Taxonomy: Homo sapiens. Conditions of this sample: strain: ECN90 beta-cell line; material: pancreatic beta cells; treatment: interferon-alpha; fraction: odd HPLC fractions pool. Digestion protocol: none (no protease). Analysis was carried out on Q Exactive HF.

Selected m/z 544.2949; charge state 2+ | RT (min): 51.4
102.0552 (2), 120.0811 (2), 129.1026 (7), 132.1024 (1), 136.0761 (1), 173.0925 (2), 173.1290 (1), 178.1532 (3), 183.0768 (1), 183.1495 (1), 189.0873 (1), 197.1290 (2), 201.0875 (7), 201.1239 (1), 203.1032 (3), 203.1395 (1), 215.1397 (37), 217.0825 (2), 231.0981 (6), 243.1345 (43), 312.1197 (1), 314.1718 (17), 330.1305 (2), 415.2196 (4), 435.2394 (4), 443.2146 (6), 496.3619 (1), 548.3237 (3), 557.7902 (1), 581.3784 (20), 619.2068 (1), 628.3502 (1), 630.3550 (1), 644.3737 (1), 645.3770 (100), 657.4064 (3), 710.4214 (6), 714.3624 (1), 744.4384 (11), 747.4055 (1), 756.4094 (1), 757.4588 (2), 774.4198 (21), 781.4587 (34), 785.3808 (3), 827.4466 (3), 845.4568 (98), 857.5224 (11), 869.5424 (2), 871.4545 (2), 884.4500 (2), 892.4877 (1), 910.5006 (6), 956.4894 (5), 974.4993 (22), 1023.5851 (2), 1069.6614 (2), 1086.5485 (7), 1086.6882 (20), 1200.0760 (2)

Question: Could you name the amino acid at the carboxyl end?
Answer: Leucine or isoleucine (L/I).

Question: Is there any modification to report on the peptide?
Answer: Yes, the following: oxidation on M8.

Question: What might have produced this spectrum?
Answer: {"LEAEPIRM(+15.99)L": "very high, 99%"}

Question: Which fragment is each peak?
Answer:
m/z 102.0552: immonium E
m/z 132.1024: y1
m/z 173.0925: internal EA-CO
m/z 183.0768: internal EA-H2O
m/z 201.0875: internal EA
m/z 215.1397: a2
m/z 243.1345: b2
m/z 312.1197: internal EAE-H2O
m/z 314.1718: b3
m/z 330.1305: internal EAE
m/z 415.2196: a4
m/z 435.2394: y3
m/z 443.2146: b4
m/z 548.3237: y4
m/z 581.3784: y5-CH4SO
m/z 628.3502: y5-NH3
m/z 645.3770: y5
m/z 710.4214: y6-CH4SO
m/z 756.4094: y6-H2O
m/z 774.4198: y6
m/z 781.4587: y7-CH4SO
m/z 827.4466: y7-H2O
m/z 845.4568: y7
m/z 892.4877: b8-CH4SO
m/z 910.5006: y8-CH4SO
m/z 956.4894: b8
m/z 974.4993: y8

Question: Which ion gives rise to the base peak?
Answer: The ion y5 accounts for m/z 645.3770: the last 5 residues (PIRML), charge 1+.

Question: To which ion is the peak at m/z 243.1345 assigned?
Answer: m/z 243.1345 represents b2, namely the first 2 residues (LE), charge 1+.